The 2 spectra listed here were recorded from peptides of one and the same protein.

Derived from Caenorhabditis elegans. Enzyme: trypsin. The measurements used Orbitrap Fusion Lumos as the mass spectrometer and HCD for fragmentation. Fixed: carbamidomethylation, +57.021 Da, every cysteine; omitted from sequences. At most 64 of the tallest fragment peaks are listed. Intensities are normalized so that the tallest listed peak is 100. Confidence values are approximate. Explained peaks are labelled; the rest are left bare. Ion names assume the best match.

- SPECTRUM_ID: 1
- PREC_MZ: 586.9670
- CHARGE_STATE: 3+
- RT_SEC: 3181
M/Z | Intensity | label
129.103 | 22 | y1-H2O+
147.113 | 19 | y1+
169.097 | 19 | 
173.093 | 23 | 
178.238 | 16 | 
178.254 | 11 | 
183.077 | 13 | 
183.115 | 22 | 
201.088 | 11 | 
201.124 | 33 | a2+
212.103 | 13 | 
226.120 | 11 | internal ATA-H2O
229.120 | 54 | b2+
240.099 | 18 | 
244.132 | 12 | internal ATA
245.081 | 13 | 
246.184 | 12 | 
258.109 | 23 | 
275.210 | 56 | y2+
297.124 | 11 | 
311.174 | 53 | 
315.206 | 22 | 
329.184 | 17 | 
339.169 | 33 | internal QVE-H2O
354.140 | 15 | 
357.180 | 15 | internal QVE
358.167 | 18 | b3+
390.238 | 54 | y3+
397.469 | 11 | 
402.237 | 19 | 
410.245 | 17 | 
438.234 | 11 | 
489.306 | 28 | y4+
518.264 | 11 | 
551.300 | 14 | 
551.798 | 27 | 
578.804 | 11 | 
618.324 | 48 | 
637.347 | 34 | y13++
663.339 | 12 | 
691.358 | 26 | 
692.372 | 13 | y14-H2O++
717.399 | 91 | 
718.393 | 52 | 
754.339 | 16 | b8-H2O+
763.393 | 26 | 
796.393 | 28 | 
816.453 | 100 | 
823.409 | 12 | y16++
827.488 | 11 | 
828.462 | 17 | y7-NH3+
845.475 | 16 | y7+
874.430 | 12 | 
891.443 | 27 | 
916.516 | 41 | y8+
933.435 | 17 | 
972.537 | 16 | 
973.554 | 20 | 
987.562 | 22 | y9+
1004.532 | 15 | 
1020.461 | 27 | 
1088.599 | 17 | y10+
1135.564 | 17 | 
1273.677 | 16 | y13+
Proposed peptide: LDEQGGATAAQVEVN(deam)KK
Conf.: secure

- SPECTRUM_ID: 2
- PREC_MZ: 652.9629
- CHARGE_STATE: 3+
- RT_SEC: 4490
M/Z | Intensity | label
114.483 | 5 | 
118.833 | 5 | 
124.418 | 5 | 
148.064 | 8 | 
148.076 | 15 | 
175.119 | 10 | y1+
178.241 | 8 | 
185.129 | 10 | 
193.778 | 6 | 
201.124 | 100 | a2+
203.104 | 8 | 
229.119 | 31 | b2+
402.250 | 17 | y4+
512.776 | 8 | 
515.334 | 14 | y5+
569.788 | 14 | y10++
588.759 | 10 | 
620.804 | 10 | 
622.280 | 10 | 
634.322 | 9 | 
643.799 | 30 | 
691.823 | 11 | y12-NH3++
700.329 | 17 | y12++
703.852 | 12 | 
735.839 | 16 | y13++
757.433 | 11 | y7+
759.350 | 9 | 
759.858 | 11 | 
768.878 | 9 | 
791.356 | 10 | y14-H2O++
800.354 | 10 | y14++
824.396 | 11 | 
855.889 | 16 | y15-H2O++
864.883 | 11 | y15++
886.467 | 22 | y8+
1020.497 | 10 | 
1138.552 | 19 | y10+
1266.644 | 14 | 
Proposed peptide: DLEEANM(ox)N(deam)HENQLGGLR
Conf.: probable
Alternatives: DLEEAN(deam)M(ox)NHENQLGGLR (outside chance)

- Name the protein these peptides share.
  Myosin-4 (unc-54, P02566).